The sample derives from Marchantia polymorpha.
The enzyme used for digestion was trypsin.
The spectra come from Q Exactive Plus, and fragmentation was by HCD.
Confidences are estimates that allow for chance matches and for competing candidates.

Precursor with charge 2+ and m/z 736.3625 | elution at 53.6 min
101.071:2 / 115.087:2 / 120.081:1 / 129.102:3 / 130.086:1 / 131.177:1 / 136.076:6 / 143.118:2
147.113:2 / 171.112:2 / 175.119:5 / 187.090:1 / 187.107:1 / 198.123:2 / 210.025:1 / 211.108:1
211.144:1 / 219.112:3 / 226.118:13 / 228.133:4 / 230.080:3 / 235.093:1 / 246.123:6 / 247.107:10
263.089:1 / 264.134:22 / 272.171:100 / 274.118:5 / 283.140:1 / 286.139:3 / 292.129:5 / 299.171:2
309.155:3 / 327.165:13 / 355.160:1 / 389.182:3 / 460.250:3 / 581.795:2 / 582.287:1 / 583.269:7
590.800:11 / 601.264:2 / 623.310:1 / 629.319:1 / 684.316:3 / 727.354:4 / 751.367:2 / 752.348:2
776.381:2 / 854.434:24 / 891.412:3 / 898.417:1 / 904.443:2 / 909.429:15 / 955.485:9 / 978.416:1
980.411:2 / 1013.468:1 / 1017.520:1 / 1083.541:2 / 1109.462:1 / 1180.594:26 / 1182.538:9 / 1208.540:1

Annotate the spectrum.
175.119 [y1] | 272.171 [y2] | 629.319 [y5] | 854.434 [y7] | 955.485 [y8] | 1083.541 [y9] | 1180.594 [y10] | 590.800 [y10 2+] | 292.129 [b2] | 389.182 [b3] | 581.795 [y10-H2O 2+] | 582.287 [y10-NH3 2+] | 274.118 [b2-H2O] | 601.264 [b5-NH3] | 1182.538 [b10-H2O] | 101.071 [a1] | 264.134 [a2] | 727.354 [p-H2O 2+] | 198.123 [internal-PQ-CO] | 226.118 [internal-PQ] | 309.155 [internal-PQT-H2O] | 327.165 [internal-PQT] | 355.160 [internal-PQE] | 583.269 [internal-PQELD] | 136.076 [Y immonium]

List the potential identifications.
QYPQTPQELDPR
Estimated confidence: 99%

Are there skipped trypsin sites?
Missed sites: 0.

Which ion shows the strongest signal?
m/z 272.171 = y2; the last 2 residues (PR), charge 1+.

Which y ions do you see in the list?
y1, y2, y5, y7, y8, y9 and y10.

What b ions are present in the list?
b2 and b3.